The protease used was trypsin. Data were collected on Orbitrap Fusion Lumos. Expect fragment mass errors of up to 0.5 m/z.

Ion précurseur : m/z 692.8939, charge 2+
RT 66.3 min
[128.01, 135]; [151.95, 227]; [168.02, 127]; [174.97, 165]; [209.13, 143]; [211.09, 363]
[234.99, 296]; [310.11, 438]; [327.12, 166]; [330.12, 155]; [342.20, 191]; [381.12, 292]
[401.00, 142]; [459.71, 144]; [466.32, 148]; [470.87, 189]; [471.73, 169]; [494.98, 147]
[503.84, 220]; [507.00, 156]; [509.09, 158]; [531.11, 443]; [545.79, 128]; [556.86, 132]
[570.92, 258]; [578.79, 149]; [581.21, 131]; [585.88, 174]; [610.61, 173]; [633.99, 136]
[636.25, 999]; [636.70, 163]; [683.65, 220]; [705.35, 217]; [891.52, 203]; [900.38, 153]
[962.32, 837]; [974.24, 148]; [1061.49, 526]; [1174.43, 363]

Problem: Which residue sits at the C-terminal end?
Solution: R = arginine.

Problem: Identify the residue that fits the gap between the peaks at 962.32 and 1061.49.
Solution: The observed gap, 99.17, agrees with the residue mass of valine (V), 99.07.

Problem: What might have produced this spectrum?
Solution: IPLVAADTDSVKR, confident

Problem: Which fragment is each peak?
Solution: 636.25 [y12++], 962.32 [y9], 1061.49 [y10], 531.11 [y10++], 211.09 [b2], 1174.43 [y11], 683.65 [parent-H2O++], 705.35 [y6], 891.52 [y8], 174.97 [y1], 466.32 [a5]

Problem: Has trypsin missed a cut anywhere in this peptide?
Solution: 1 in total, after K12.

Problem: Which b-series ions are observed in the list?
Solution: b2.

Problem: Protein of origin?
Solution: ABC transporter substrate-binding protein (H16_A1399, Q0KBT6), residues 243 to 255.